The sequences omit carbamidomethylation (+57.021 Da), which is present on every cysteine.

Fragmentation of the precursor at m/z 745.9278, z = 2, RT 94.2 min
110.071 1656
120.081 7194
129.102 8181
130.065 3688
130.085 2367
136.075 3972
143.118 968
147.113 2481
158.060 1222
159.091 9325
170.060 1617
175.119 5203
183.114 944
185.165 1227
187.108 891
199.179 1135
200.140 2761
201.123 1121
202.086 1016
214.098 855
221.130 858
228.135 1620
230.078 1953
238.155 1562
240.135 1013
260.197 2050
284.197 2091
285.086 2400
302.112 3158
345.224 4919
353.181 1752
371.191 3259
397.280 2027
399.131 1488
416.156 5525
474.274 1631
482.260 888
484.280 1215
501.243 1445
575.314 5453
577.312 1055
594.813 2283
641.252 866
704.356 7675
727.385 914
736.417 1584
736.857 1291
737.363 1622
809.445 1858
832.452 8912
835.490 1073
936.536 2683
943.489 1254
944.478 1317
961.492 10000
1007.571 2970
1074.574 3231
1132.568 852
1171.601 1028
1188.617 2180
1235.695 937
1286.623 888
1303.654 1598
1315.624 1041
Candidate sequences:
1. [Formyl]-VKDLATVYVDVLK (0.75)
2. VK[Formyl]DLATVYVDVLK (0.15)
Same sequence; the site is what is uncertain.
From protein: Apolipoprotein A-I (APOA1, P02647)
Location: 35-47
Neutral mass: 1489.841 Da
Ions assigned (best match):
129.10: y(1)-H2O
136.08: immonium Y
371.19: b(3)
1007.57: y(9)
936.54: y(8)
147.11: y(1)
130.09: y(1)-NH3
260.20: y(2)
353.18: b(3)-H2O
736.42: y(6)
238.16: b(2)-H2O
484.28: b(4)
835.49: y(7)
1235.70: y(11)
1132.57: b(10)

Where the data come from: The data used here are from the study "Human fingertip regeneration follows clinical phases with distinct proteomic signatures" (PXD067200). Material from Homo sapiens was analysed. Conditions of this sample: material: wound fluid; clinical group: fingertip amputation wound; treatment: silicone finger cap. Proteolysis was carried out with trypsin. Tandem mass spectra were obtained on Q Exactive HF.